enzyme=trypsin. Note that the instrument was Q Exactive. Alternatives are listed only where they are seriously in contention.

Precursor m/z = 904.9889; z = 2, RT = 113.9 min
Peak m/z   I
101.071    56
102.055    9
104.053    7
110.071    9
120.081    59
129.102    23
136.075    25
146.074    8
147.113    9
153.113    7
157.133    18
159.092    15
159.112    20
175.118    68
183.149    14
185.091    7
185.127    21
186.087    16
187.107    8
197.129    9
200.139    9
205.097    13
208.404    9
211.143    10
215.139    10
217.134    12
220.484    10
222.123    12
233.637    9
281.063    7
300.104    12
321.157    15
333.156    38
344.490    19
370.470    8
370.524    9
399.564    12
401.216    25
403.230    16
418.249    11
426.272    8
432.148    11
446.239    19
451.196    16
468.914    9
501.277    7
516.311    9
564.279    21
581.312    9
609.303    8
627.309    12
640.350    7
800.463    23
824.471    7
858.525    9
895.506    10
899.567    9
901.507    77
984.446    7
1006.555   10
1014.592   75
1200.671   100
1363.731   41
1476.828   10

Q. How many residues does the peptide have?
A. Residues: 15.

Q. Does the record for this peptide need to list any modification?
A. No, there is none to report.

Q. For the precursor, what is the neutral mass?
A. M = (m/z − 1.00728) × 2 = 1807.963 Da.

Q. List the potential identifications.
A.
  FGQLYWLTGNLLIDR, 0.99

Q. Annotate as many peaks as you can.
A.
imm Q	101.071
imm F	120.081
imm Y	136.075
imm W	159.092
y1	175.118
internal GQ	186.087
internal LT-H2O	197.129
b2	205.097
internal LT	215.139
b3	333.156
internal WLT	401.216
y3	403.230
b4	446.239
y4	516.311
internal YWLT	564.279
b5	609.303
y7	800.463
y8	901.507
y9	1014.592
y10	1200.671
y11	1363.731
y12	1476.828

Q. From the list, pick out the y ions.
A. y1, y3, y4, y7, y8, y9, y10, y11 and y12.

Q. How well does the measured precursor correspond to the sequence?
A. The calculated m/z is 904.9883, so the error is +0.6 ppm.

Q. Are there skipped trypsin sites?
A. None were missed.

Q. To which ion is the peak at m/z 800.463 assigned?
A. m/z: 800.463 | Ion: y7 | Description: the last 7 residues (GNLLIDR), charge 1+